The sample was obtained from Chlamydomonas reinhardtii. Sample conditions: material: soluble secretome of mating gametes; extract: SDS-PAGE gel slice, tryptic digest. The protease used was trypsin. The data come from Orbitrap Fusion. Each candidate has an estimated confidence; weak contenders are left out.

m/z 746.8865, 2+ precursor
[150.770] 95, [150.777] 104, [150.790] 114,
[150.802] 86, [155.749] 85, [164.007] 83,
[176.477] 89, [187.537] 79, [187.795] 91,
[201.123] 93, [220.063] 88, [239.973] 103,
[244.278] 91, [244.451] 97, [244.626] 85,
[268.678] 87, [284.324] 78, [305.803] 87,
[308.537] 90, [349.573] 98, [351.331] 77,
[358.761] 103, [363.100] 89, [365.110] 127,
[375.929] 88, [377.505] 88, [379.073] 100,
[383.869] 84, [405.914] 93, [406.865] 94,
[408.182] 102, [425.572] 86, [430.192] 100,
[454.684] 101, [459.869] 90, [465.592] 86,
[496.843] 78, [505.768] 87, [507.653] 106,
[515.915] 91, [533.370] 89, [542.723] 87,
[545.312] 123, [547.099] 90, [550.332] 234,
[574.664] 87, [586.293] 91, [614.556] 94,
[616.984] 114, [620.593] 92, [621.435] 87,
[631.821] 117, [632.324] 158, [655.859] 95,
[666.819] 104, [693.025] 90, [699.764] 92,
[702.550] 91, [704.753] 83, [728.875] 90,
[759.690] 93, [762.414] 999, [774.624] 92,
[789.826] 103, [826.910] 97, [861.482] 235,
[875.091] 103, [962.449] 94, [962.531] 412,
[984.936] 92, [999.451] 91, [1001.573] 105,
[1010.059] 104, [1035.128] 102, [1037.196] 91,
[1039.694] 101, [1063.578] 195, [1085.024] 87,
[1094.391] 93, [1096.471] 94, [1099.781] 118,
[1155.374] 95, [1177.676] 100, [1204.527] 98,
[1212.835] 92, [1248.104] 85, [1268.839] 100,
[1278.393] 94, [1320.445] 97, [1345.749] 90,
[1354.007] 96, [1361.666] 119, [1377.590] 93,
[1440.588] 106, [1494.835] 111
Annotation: 762.414 -> y6, 962.531 -> y8, 861.482 -> y7, 550.332 -> y4, 1063.578 -> y9, 1361.666 -> y12-18, 430.192 -> b4, 201.123 -> a2
Best match: LDNSTTVPDVYLR [highly likely, 90%]
Mods: none
Matched intensity: 22%
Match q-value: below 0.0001
Observed mass: 1491.758 Da